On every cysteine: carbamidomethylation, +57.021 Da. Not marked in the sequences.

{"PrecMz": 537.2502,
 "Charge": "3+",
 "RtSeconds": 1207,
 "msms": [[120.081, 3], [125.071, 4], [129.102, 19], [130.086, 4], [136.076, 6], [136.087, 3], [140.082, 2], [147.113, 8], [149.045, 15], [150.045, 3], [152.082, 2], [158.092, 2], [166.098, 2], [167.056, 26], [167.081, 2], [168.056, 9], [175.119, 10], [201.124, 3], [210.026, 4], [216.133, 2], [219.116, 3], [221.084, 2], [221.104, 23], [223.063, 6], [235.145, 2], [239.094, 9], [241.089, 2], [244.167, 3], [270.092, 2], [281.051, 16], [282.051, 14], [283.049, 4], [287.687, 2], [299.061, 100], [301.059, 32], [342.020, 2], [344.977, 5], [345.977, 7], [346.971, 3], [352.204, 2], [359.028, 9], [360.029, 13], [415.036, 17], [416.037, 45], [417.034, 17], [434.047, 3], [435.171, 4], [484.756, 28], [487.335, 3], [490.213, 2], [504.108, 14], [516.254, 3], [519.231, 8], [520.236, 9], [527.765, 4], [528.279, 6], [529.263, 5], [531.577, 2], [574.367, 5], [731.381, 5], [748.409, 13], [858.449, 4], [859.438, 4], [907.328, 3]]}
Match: KM(ox)EEEEDESALKR (0.90)
Modifications: oxidation on M2
Chemical formula: C64H108N18O28S
Monoisotopic mass: 1608.7301 Da
Precursor error: -0.8 ppm
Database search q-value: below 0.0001
Source protein: DNA replication licensing factor MCM6 (Mcm6, P97311)
Location: 733-745
Species: Mus musculus
Identified fragments: y1 = 175.119, y4 = 487.335, y4 2+ = 244.167, y5 = 574.367, y5 2+ = 287.687, y6 2+ = 352.204, b7 = 907.328, y1-NH3 = 158.092, parent-NH3 3+ = 531.577

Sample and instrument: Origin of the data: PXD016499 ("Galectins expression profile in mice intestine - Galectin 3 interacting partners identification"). The sample derives from Mus musculus. The study asks whether glycolipid- and galectin-driven (GL-Lect) endocytosis operates in mouse intestinal enterocytes. Galectins in jejunum enterocyte lysates were enriched with lactose beads and identified by MS. His-tagged galectin-3 bound to jejunum (versus PBS alone) was pulled down with Ni-NTA to identify its binding partners. The digestion used trypsin. Peptides were fragmented with HCD.